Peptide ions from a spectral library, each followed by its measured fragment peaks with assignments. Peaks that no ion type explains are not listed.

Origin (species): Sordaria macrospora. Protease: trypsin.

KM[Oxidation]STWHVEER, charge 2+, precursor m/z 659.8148
101.108	23	a1
110.072	24	H immonium
175.118	172	y1
212.139	106	b2-CH4SO
276.136	36	b2
304.160	239	y2
433.206	84	y3
513.241	33	y8-H2O 2+
532.272	192	y4
563.766	106	y9-CH4SO 2+
595.768	105	y9 2+
627.816	999	parent-CH4SO 2+
650.814	31	parent-H2O 2+
651.298	84	parent-NH3 2+
669.328	394	y5
855.414	279	y6
956.453	231	y7
1015.475	41	b8
1043.490	585	y8
1126.530	320	y9-CH4SO
1190.503	60	y9
Confidence in the match: near certain, 99%

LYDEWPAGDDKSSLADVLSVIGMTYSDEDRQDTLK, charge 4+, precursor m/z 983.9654
277.155	44	b2
279.097	21	internal-YD
316.128	21	internal-EW
341.145	24	internal-PAGD
361.244	54	y3
392.182	79	b3
408.140	39	internal-YDE
431.156	69	internal-DEW
456.172	35	internal-PAGDD
493.230	25	a4
521.224	71	b4
584.266	33	internal-PAGDDK
594.218	38	internal-YDEW
679.310	96	a5
707.306	97	b5
760.436	43	y6
804.349	12	b6
979.461	28	y17 2+
1004.502	26	y8
1119.512	21	y9
1138.207	11	y31 3+
1178.590	26	y21 2+
1206.559	30	y10
1269.627	38	y23-H2O 2+
1322.154	26	y24 2+
1369.626	35	y11
1443.686	14	y26 2+
1470.669	75	y12
1601.693	73	y13
1658.741	274	y14
1753.788	21	y15-H2O
1763.767	39	b16
1771.817	225	y15
1870.888	76	y16
1957.913	244	y17
2070.991	195	y18
2285.100	95	y20
2643.270	60	y24
3208.505	127	y30-H2O
3226.520	999	y30
3655.644	175	b33-H2O
Confidence in the match: near certain, 99%